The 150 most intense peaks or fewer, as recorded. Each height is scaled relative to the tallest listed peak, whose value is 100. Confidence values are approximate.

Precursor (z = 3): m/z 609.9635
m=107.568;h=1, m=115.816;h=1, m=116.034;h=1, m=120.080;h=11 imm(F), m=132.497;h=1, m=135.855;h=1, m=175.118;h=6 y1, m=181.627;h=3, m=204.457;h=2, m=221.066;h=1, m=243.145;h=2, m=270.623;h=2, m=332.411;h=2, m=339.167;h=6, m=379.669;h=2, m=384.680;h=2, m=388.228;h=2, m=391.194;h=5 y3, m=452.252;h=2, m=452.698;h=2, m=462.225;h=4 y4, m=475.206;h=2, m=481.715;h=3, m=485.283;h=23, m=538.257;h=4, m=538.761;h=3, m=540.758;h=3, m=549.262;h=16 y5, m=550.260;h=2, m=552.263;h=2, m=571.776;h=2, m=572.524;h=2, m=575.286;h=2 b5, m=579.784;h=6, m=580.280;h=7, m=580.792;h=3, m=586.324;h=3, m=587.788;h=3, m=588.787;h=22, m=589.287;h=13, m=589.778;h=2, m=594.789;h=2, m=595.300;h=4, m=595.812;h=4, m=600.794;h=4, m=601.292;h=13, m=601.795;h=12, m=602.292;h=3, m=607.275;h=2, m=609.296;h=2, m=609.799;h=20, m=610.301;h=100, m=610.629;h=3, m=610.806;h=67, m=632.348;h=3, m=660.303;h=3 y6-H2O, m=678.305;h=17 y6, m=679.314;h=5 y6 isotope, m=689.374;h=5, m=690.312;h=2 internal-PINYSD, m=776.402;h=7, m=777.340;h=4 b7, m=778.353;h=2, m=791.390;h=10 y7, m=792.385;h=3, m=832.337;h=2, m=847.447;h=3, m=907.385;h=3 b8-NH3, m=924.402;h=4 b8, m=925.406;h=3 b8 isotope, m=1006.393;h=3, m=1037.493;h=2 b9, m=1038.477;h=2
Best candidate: SPINYSDFLLESASER [firm]
Modifications: none
Precursor mass error: +0.0 ppm
Matched intensity: 19%
Backbone bonds with an ion: 9 of 15
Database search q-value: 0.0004
Residues the ladder does not order: S1-Y5, S6-D7, S14-E15

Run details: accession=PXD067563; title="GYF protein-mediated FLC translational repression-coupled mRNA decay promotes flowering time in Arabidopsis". Organism(s): Arabidopsis thaliana. Conditions of this sample: material: seedlings; time: 1 week old; genotype: wild type; treatment: GFP-Trap pull-down; extract: GFP-Trap immunoprecipitate, on-bead digest. The proteins underwent trypsin digestion. MS instrument: Orbitrap Eclipse | fragmentation: HCD.